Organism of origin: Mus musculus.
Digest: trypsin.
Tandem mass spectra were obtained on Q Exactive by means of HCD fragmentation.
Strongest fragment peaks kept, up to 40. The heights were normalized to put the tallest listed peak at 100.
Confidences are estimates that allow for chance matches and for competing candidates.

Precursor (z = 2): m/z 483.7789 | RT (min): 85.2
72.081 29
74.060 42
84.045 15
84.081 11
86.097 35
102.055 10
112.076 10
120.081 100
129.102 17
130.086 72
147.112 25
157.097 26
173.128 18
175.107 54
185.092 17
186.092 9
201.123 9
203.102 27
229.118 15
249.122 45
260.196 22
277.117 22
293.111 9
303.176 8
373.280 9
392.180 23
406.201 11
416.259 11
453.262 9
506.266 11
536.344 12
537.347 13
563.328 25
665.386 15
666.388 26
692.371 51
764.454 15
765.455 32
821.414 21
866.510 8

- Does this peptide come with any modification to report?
  No reportable modification.

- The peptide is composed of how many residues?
  8 residues long.

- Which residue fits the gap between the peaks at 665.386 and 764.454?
  The gap is 99.068, which matches valine (V), residue mass 99.068.

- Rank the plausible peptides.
  TTVEYLIK - 0.99

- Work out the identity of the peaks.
  147.11 → y1
260.20 → y2
373.28 → y3
536.34 → y4
665.39 → y5
764.45 → y6
203.10 → b2
129.10 → y1-H2O
130.09 → y1-NH3
185.09 → b2-H2O
74.06 → a1
175.11 → a2
392.18 → internal VEY
72.08 → imm(V)
84.05 → imm(E-H2O)
84.08 → imm(K-NH3)
86.10 → imm(L/I)
102.06 → imm(E)

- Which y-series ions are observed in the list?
  y1, y2, y3, y4, y5 and y6.

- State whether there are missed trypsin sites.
  The peptide contains none.